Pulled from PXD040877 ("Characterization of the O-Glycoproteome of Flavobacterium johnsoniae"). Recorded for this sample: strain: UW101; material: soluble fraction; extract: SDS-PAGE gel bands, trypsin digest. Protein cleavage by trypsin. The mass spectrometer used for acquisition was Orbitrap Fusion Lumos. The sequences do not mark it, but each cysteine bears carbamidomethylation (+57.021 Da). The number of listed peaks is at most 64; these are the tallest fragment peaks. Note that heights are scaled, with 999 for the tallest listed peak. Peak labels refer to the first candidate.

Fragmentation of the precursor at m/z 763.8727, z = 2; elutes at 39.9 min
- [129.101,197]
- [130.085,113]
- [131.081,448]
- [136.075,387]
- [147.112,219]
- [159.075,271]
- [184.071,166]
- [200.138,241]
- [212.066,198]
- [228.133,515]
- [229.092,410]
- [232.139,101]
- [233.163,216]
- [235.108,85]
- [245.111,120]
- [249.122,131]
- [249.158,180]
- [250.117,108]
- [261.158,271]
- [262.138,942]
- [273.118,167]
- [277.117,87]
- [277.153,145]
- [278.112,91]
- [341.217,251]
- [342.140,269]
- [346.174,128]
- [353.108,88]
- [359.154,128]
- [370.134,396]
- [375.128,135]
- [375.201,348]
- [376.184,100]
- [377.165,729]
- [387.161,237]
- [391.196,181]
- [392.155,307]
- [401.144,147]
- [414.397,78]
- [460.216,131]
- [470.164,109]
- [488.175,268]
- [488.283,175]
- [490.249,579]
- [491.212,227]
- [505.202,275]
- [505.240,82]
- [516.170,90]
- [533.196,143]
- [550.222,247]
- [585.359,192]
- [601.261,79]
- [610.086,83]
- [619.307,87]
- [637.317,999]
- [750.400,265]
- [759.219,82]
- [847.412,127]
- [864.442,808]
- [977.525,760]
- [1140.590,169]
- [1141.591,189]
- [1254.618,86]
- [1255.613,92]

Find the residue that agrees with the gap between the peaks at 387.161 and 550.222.
That is a gap of 163.061, so it matches tyrosine (Y) (residue mass 163.063).

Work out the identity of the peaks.
  129.101 y1-H2O
  130.085 y1-NH3
  131.081 a2
  136.075 immonium Y
  147.112 y1
  159.075 b2
  200.138 int. IN-CO
  228.133 int. IN
  229.092 int. NN
  233.163 int. IF-CO
  245.111 y2-NH3
  249.158 int. YI-CO
  250.117 int. NY-CO
  261.158 int. IF
  262.138 y2
  273.118 b3
  277.153 int. YI
  278.112 int. NY
  341.217 int. INI
  359.154 y3-H2O
  370.134 b4-NH3
  375.201 int. NIF
  376.184 int. FLD
  377.165 y3
  387.161 b4
  391.196 int. NYI
  392.155 int. NNY
  488.283 int. INIF
  490.249 y4
  491.212 int. FLDD
  505.240 int. NNYI
  533.196 b5-NH3
  550.222 b5
  619.307 y5-H2O
  637.317 y5
  750.400 y6
  847.412 y7-NH3
  864.442 y7
  977.525 y8
  1140.590 y9
  1141.591 y9 13C

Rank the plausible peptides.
{"SANNYINIFLDDK": "confident, 99%"}

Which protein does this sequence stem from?
Tryptophan--tRNA ligase (Fjoh_0990, A5FLA4), residues 196 to 208.

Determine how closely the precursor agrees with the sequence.
The theoretical m/z is 763.8779, which gives an error of -6.8 ppm.

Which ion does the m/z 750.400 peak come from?
m/z 750.400 corresponds to y6, i.e. the last 6 residues (IFLDDK), charge 1+.